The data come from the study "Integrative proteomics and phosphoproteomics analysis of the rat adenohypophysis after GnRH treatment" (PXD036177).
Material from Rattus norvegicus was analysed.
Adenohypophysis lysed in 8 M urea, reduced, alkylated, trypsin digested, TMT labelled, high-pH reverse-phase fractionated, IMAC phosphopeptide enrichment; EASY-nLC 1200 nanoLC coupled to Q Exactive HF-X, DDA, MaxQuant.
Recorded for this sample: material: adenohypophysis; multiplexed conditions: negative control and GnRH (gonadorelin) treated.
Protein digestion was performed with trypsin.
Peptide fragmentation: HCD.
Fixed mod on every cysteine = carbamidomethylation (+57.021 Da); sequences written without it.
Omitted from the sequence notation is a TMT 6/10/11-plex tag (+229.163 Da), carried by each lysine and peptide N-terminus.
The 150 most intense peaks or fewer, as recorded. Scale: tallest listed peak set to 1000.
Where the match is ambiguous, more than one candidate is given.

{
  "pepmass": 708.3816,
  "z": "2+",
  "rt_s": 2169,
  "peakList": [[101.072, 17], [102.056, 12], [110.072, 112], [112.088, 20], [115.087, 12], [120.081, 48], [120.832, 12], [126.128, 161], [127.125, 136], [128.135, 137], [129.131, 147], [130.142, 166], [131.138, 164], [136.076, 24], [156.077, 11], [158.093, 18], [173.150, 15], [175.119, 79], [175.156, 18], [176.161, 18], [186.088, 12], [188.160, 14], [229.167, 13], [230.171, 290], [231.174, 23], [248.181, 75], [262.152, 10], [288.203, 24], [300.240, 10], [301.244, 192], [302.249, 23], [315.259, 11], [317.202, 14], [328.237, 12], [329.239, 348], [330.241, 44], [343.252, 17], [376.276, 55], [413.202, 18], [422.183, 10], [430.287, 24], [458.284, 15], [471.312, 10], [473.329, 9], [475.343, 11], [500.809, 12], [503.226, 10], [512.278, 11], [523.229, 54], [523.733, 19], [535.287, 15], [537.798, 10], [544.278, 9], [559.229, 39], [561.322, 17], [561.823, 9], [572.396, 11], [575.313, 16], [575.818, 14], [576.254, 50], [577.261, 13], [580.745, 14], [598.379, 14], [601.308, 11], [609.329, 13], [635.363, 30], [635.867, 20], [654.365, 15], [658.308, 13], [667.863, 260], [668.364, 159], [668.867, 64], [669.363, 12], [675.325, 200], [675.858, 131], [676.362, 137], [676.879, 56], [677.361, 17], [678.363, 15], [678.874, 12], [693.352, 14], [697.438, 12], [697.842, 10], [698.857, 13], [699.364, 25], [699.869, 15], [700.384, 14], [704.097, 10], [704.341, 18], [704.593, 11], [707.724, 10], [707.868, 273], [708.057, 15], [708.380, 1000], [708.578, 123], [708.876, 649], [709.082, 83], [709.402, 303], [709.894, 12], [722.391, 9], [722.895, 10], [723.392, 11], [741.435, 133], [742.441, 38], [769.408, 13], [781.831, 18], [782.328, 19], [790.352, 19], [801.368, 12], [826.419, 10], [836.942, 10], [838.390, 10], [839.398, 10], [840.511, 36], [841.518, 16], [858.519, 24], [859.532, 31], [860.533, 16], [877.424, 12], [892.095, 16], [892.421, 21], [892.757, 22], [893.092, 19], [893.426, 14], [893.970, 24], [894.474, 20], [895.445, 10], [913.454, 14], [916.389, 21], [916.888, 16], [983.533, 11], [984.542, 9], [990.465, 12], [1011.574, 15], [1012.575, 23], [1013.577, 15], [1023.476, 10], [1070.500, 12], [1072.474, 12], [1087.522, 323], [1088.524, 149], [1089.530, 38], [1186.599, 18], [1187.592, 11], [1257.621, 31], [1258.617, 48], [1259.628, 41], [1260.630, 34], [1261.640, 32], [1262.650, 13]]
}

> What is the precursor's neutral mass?
1414.749 Da, obtained as 2 × (m/z − 1.00728).

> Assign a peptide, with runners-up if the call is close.
VPSLDVPGCSR
Certainty: confident
Alternative assignments: none

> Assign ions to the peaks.
175.119 -> y1, 262.152 -> y2, 422.183 -> y3, 576.254 -> y5, 675.325 -> y6, 790.352 -> y7, 990.465 -> y9, 1087.522 -> y10, 329.239 -> b1, 741.435 -> b5, 840.511 -> b6, 158.093 -> y1-NH3, 559.229 -> y5-NH3, 1070.500 -> y10-NH3, 301.244 -> a1, 708.380 -> p(2+), 413.202 -> int. PSLD, 609.329 -> int. PSLDVP, 112.088 -> imm. R-NH3, 230.171 -> whole tag, 126.128 -> reporter, 127.125 -> reporter, 128.135 -> reporter, 129.131 -> reporter, 130.142 -> reporter, 131.138 -> reporter, 231.174 -> whole tag+i, 302.249 -> a1+i, 330.241 -> b1+i, 577.261 -> y5+i, 708.876 -> p(2+)+i, 742.441 -> b5+i, 841.518 -> b6+i, 1088.524 -> y10+i, 1089.530 -> y10+2i